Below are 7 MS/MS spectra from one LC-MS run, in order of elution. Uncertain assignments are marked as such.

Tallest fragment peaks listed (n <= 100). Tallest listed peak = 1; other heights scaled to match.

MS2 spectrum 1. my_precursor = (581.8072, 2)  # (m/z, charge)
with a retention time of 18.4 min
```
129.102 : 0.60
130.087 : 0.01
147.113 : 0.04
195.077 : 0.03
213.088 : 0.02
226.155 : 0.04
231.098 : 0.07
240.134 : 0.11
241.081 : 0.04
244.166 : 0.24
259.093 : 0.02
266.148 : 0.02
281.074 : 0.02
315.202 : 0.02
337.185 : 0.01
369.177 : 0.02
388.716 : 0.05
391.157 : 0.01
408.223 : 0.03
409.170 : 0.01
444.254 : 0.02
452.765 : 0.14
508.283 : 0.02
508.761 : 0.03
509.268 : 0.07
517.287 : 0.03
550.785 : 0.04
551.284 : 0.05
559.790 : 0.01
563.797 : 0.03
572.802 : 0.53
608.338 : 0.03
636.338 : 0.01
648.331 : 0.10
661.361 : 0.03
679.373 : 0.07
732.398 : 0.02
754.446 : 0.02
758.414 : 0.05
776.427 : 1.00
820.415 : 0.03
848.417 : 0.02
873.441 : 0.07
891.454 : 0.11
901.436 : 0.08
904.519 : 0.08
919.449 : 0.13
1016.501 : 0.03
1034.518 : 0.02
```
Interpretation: none found
Measured neutral mass: 1161.600 Da

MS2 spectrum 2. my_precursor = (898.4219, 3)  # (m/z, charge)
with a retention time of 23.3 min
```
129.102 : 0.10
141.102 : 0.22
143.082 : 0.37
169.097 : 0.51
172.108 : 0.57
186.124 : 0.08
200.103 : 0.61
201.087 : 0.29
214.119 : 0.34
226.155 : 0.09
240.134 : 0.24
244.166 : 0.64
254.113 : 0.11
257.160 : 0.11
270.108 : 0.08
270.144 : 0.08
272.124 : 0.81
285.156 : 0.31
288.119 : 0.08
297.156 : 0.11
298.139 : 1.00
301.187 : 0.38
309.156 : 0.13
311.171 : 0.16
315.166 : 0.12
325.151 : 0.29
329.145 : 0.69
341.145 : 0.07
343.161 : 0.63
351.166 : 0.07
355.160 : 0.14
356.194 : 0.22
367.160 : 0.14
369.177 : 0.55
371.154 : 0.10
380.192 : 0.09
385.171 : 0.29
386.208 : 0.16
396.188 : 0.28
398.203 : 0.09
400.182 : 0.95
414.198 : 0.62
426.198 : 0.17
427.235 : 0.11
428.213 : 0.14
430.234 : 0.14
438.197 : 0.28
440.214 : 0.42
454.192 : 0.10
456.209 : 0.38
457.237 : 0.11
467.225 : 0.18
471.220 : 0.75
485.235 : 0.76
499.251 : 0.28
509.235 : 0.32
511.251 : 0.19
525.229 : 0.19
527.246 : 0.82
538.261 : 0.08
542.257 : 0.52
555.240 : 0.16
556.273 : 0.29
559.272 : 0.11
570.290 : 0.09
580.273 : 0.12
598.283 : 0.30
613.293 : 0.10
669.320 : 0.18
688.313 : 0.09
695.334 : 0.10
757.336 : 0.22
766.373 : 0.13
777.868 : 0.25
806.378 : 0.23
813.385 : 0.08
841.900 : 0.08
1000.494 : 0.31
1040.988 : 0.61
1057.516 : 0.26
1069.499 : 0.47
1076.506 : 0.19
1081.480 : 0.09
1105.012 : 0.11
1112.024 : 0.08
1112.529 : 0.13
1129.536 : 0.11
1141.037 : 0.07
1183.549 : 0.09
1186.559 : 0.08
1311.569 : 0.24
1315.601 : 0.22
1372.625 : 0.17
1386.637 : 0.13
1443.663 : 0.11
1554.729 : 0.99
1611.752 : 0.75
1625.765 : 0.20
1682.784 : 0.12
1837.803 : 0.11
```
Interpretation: AAEAAAAPAE[Carbamidomethyl]SAAPAAGEEPSKEEGEPK
P(correct): 0.15
Other contenders: AAEAAAAPAESAAPAAGEEPSK[Carbamidomethyl]EEGEPK, probability 0.15; AAEAAAAPAESAAPAAGE[Carbamidomethyl]EPSKEEGEPK, probability 0.10; AAEAAAAPAESAAPAAGEE[Carbamidomethyl]PSKEEGEPK, probability 0.10
The site of the modification is ambiguous.
Measured neutral mass: 2692.244 Da
Explained peaks (top candidate):
129.102 → y1-H2O
143.082 → b2
200.103 → internal AAG
214.119 → internal AAA
226.155 → y2-H2O
240.134 → internal AAP
244.166 → y2
254.113 → b3-H2O
272.124 → b3
285.156 → internal AAAA
297.156 → internal PAAG
311.171 → internal AAAP
315.166 → a4
325.151 → b4-H2O
329.145 → internal AAGE
343.161 → b4
355.160 → internal PAE[Carbamidomethyl]
396.188 → b5-H2O
414.198 → b5
426.198 → internal APAE[Carbamidomethyl]
430.234 → y4
457.237 → a6
467.225 → b6-H2O
485.235 → b6
538.261 → b7-H2O
555.240 → internal PAAGEE
556.273 → b7
559.272 → y5
688.313 → y6
777.868 → y15++
813.385 → y16++
1000.494 → y9
1069.499 → y21++
1105.012 → y22++
1129.536 → y10
1315.601 → y12
1386.637 → y13
1554.729 → y15
1625.765 → y16

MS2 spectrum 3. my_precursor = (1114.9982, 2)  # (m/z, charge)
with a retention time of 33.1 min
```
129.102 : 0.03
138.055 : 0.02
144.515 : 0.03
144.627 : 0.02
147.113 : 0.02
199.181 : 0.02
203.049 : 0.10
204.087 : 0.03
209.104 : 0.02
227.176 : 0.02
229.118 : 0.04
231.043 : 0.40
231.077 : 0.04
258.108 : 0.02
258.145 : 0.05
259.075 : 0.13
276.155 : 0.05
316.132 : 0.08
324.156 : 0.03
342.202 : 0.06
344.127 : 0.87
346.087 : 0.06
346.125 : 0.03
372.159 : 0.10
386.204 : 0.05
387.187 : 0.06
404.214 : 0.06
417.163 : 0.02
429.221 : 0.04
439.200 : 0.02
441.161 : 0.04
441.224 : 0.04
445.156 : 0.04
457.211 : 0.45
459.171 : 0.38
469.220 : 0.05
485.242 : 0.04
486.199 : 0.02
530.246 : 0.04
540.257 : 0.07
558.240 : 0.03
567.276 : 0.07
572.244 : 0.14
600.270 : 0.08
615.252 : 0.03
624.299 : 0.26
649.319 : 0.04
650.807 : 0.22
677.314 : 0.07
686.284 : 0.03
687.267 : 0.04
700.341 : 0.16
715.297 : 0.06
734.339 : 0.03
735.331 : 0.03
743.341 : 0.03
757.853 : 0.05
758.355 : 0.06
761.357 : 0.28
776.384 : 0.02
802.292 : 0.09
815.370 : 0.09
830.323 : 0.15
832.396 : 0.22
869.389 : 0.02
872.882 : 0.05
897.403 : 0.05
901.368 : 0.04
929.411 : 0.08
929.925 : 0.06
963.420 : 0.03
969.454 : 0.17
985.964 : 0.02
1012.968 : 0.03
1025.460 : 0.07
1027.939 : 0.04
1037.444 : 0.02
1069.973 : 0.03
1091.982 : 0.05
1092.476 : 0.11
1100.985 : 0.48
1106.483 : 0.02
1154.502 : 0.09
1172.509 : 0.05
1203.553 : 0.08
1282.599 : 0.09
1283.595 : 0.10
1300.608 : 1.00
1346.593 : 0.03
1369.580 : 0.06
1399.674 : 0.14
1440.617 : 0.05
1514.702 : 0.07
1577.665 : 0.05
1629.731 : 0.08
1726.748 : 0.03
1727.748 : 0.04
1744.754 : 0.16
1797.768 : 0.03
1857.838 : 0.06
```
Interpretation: M[Oxidation]E[Dehydrated]IIDDDVPSFHAHGYQEK
P(correct): 0.90
Other contenders: nothing close
Modified residues: oxidation on M1 and dehydration on E2
Molecular formula: C98H141N25O33S
Theoretical neutral mass: 2227.9844 Da
Precursor mass error: -1.2 ppm
Explained intensity: 56%
Measured neutral mass: 2227.982 Da
Explained peaks:
129.102 → y1-H2O
147.113 → y1
199.181 → internal II-CO
209.104 → internal HA
227.176 → internal II
229.118 → internal ID
231.077 → a2
258.108 → internal QE
258.145 → y2-H2O
259.075 → b2
276.155 → y2
342.202 → internal IID
346.087 → internal DDD
372.159 → b3
386.204 → y3-H2O
387.187 → y3-NH3
404.214 → y3
445.156 → internal DDDV
459.171 → internal IDDD
469.220 → internal PSFH
485.242 → b4
540.257 → internal PSFHA
567.276 → y4
600.270 → b5
624.299 → y5
650.807 → y11++
677.314 → internal PSFHAH
700.341 → y12++
715.297 → b6
743.341 → y6-H2O
757.853 → y13++
758.355 → y13++ 13C
761.357 → y6
815.370 → y14++
830.323 → b7
832.396 → y7
872.882 → y15++
969.454 → y8
985.964 → y17++
1106.483 → p-NH3++
1203.553 → y10
1282.599 → y11-H2O
1283.595 → y11-H2O 13C
1300.608 → y11
1399.674 → y12
1514.702 → y13
1629.731 → y14
1726.748 → y15-H2O
1727.748 → y15-H2O 13C
1744.754 → y15
1857.838 → y16

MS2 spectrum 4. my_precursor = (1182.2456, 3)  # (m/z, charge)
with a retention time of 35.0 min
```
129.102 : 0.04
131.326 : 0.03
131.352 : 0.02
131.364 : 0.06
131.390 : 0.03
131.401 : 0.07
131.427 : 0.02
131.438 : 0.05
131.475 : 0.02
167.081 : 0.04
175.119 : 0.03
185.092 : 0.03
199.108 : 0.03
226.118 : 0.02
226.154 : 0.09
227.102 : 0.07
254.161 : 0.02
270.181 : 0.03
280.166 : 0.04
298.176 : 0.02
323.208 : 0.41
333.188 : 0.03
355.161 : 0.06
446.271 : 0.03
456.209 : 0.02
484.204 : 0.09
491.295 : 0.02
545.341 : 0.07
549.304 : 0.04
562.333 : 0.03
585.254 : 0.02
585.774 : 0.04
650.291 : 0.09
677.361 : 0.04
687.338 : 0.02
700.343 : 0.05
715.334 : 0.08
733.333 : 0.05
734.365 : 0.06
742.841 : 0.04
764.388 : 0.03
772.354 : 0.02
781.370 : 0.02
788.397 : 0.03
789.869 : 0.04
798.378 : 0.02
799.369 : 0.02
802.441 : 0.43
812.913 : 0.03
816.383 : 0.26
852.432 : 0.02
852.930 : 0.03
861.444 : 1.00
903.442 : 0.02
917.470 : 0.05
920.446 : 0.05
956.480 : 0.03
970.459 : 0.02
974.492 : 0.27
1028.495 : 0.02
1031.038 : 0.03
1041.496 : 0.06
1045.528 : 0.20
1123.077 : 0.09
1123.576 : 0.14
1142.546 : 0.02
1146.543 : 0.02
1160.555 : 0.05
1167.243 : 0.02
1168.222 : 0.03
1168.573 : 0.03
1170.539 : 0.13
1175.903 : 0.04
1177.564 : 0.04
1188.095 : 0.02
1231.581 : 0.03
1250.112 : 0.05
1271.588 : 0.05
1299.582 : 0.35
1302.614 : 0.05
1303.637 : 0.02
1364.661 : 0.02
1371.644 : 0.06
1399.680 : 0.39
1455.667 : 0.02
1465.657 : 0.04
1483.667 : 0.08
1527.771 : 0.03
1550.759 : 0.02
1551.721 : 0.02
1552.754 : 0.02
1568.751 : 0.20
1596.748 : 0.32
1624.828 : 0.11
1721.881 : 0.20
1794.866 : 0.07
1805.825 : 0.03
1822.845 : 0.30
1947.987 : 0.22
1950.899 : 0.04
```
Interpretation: RPC[Carbamidomethyl]AMVTPGAEEPSIPEPPKPAADQDGAEVLGTR at M+1
P(correct): 0.99
Other contenders: nothing close
Modified residues: carbamidomethylation on C3
Molecular formula: C150H243N43O52S2
Theoretical neutral mass: 3542.7134 Da
Explained intensity: 86%
Measured neutral mass: 3543.715 Da (M+1 peak)
Explained peaks:
167.081 → internal PS-H2O
175.119 → y1
185.092 → internal PS
199.108 → internal TP
226.118 → internal PGA
226.154 → internal PK
227.102 → internal EP
254.161 → b2
270.181 → internal VLG
280.166 → internal VTP-H2O
298.176 → internal VTP
323.208 → internal PPK
333.188 → y3
355.161 → internal PGAE
446.271 → y4
484.204 → internal PGAEE
491.295 → internal PPKPA
545.341 → y5
549.304 → internal PEPPK
562.333 → internal PPKPAA
585.774 → b11++
650.291 → b12++
687.338 → a6
700.343 → y14++
715.334 → b6
733.333 → b14-H2O++
764.388 → y15++
789.869 → b15-H2O++
798.378 → b7-H2O
802.441 → y8
812.913 → y16++
816.383 → b7
852.432 → y17-H2O++
852.930 → y17-NH3++
861.444 → y17++
917.470 → y9
970.459 → b9
974.492 → y19++
1028.495 → y10-NH3
1031.038 → y20++
1041.496 → b10
1045.528 → y10
1123.077 → y22++
1123.576 → y22++ 13C
1142.546 → y11-H2O
1160.555 → y11
1170.539 → b11
1175.903 → p-H2O+++
1231.581 → y12
1250.112 → b24++
1271.588 → a12
1299.582 → b12
1371.644 → b26++
1399.680 → y14
1455.667 → a14
1465.657 → b14-H2O
1483.667 → b14
1527.771 → y15
1568.751 → a15
1596.748 → b15
1624.828 → y16
1721.881 → y17
1805.825 → b17-NH3
1822.845 → b17
1947.987 → y19

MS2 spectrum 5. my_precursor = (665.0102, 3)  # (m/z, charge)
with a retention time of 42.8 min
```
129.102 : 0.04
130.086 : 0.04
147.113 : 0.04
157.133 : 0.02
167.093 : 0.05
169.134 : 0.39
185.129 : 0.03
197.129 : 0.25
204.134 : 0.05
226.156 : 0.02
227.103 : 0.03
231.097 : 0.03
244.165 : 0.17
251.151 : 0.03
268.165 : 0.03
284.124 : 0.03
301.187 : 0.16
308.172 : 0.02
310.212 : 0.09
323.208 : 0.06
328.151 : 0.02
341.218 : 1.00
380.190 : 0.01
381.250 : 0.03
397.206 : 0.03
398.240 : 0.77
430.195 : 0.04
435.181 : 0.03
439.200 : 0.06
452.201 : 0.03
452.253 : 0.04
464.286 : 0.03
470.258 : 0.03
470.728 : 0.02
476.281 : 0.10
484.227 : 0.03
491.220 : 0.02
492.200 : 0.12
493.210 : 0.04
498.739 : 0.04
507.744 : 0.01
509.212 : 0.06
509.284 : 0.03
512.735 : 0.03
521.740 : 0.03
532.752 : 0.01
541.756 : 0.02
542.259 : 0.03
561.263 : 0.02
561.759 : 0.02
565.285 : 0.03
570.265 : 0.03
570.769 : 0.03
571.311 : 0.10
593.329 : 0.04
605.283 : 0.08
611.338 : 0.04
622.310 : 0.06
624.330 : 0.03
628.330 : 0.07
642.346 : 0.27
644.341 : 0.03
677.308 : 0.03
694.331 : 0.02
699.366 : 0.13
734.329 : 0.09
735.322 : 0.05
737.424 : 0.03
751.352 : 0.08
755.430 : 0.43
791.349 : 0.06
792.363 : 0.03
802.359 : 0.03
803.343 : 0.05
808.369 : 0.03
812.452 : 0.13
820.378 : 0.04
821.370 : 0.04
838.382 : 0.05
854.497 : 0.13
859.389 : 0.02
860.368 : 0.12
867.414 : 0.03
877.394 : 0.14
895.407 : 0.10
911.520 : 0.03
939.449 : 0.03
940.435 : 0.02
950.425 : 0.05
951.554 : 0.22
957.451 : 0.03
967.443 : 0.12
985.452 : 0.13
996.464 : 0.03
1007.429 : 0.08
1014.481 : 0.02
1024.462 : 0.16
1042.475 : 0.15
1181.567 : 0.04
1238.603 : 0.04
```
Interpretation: QWH[Carbamidomethyl]LEGSFPVLATEPPK
P(correct): 0.60
Other contenders: [Carbamidomethyl]-QWHLEGSFPVLATEPPK, probability 0.15
The site of the modification is ambiguous.
Measured neutral mass: 1992.009 Da
Explained peaks (top candidate):
129.102 → y1-H2O
130.086 → y1-NH3
147.113 → y1
157.133 → internal LA-CO
169.134 → internal PV-CO
185.129 → internal LA
197.129 → internal PV
226.156 → y2-H2O
227.103 → internal EP
231.097 → internal TE
244.165 → y2
308.172 → internal H[Carbamidomethyl]L
310.212 → internal PVL
323.208 → y3-H2O
328.151 → internal TEP
341.218 → y3
381.250 → internal PVLA
439.200 → b7-H2O++
452.253 → y4-H2O
470.258 → y4
476.281 → y9++
491.220 → b3-H2O
492.200 → b3-NH3
512.735 → b8-H2O++
521.740 → b8++
561.263 → b9-H2O++
561.759 → b9-NH3++
570.265 → b9++
570.769 → b9++ 13C
571.311 → y5
593.329 → y11++
605.283 → b4-NH3
611.338 → internal PVLATE
622.310 → b4
624.330 → y6-H2O
642.346 → y6
734.329 → b5-NH3
737.424 → y7-H2O
751.352 → b5
755.430 → y7
791.349 → b6-NH3
808.369 → b6
854.497 → y8
867.414 → a7
877.394 → b7-H2O
895.407 → b7
951.554 → y9
1014.481 → a8
1024.462 → b8-H2O
1042.475 → b8
1238.603 → b10

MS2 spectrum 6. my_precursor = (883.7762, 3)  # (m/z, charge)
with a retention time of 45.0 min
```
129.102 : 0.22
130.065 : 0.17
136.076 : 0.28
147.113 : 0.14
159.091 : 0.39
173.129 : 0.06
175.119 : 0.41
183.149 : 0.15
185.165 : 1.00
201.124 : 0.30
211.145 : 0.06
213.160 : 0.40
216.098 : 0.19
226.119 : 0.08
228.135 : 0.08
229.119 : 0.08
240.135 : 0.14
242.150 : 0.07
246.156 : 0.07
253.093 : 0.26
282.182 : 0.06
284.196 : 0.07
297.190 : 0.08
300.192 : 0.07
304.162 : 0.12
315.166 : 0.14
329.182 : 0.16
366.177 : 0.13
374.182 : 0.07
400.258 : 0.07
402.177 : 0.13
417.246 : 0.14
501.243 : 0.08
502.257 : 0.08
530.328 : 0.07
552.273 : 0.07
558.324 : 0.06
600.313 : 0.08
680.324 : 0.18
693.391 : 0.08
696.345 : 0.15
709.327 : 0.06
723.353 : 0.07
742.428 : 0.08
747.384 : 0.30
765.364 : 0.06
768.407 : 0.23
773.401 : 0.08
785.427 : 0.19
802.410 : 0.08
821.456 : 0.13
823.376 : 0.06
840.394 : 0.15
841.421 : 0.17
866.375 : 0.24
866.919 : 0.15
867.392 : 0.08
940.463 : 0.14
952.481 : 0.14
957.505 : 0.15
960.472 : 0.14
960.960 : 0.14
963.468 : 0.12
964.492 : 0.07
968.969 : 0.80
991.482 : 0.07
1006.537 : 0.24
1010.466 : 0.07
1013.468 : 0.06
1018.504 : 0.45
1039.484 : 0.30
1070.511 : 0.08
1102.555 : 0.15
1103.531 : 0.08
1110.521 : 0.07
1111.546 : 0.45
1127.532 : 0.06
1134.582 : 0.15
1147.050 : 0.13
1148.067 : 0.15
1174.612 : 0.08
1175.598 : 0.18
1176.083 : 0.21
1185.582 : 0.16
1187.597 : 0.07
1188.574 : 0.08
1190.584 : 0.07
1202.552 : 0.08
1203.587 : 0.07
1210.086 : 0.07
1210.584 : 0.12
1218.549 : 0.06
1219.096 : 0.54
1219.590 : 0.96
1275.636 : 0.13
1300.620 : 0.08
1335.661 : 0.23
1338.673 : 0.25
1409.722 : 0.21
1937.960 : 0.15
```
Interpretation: VLSGAWVGFEH[Carbamidomethyl]AGFQGQQYILER
P(correct): 0.70
Other contenders: VLSGAWVGFE[Carbamidomethyl]HAGFQGQQYILER, probability 0.05
The site of the modification is ambiguous.
Measured neutral mass: 2648.307 Da
Explained peaks (top candidate):
136.076 → imm. Y
159.091 → imm. W
173.129 → internal LS-CO
175.119 → y1
185.165 → a2
201.124 → internal LS
213.160 → b2
216.098 → internal SGA
282.182 → b3-H2O
300.192 → b3
304.162 → y2
329.182 → internal LSGA
402.177 → internal SGAW
417.246 → y3
530.328 → y4
693.391 → y5
696.345 → y12-H2O++
802.410 → y13++
821.456 → y6
866.919 → y14++
940.463 → y15++
960.472 → y16-NH3++
968.969 → y16++
1006.537 → y8
1018.504 → y17++
1102.555 → y18-H2O++
1111.546 → y18++
1134.582 → y9
1147.050 → y19++
1210.086 → y21-H2O++
1210.584 → y21-NH3++
1219.096 → y21++
1219.590 → y21++ 13C
1275.636 → y22++
1338.673 → y11
1409.722 → y12

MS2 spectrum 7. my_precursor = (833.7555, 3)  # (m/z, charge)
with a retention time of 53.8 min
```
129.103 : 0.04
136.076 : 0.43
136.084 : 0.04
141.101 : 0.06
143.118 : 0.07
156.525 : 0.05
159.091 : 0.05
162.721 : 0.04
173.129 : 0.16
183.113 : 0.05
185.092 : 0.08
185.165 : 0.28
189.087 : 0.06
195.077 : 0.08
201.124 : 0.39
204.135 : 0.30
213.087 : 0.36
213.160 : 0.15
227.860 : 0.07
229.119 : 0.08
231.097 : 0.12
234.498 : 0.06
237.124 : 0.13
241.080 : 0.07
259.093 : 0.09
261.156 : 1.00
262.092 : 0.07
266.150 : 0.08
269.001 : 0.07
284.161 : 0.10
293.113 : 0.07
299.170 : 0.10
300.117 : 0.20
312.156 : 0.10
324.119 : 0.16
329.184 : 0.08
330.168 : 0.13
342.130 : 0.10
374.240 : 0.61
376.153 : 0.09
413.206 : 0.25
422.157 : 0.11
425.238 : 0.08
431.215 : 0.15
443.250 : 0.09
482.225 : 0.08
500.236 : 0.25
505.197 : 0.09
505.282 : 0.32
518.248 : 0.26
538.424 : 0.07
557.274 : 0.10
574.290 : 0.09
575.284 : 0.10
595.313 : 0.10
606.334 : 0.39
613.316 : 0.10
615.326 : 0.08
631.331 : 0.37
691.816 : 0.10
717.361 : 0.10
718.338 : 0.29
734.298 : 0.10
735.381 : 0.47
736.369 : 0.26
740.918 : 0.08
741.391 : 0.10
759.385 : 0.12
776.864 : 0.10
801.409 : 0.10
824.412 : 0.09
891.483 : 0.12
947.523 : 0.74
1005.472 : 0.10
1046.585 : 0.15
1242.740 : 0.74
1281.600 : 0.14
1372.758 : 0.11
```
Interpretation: unidentified
Measured neutral mass: 2498.245 Da

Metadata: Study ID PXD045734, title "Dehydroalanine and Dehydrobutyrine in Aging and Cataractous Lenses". Taxon: Homo sapiens. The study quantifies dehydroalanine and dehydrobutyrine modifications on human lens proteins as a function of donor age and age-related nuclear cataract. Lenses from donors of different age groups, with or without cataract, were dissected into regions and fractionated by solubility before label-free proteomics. Lens regions homogenized and split into water-soluble, urea-soluble and urea-insoluble fractions; reduced, alkylated, trypsin-digested, STAGE-tip cleaned; nanoLC C18 90-min gradient, Q Exactive Plus, data-dependent HCD MS/MS. Experimental condition: material: lens fiber cells; extract: urea-insoluble fraction. The protease used was trypsin. The spectra were recorded with HCD fragmentation.